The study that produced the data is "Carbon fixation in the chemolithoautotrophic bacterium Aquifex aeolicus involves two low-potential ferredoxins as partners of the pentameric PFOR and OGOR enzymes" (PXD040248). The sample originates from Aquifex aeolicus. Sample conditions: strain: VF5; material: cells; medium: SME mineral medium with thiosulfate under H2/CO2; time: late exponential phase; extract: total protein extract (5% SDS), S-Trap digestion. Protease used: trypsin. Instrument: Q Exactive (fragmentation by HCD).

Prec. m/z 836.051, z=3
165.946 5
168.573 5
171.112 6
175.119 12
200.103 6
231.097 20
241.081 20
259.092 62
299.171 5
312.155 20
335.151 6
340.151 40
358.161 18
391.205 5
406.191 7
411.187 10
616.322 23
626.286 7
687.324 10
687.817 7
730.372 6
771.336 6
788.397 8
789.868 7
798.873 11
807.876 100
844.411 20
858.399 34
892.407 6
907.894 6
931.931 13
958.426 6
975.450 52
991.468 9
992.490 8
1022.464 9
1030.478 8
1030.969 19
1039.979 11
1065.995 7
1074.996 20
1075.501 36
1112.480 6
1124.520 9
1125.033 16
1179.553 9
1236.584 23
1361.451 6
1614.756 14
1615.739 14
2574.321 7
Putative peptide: EEVAQSFTPGSHGSTFGGNPLAC[Carbamidomethyl]R
Certainty: 99%
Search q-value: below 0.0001
Protein's organism: Aquifex aeolicus
Peak assignments: 807.876 -> y16++, 259.092 -> b2, 975.450 -> y19++, 340.151 -> b3-H2O, 1075.501 -> y10-NH3, 858.399 -> y17++, 1236.584 -> y12, 616.322 -> y5, 231.097 -> a2, 241.081 -> b2-H2O, 1074.996 -> y21++, 844.411 -> y8, 1030.969 -> y20-NH3++, 358.161 -> b3, 1614.756 -> y16, 931.931 -> y18++, 175.119 -> y1, 798.873 -> y16-H2O++, 411.187 -> b4-H2O, 687.324 -> y13++, 991.468 -> y9, 1124.520 -> y22++, 1179.553 -> y11, 1030.478 -> y20-H2O++, 406.191 -> y3, 626.286 -> b6-H2O, 1065.995 -> y21-H2O++, 892.407 -> b8, 171.112 -> internal VA, 730.372 -> y6, 200.103 -> internal AQ, 335.151 -> y2, 299.171 -> internal VAQ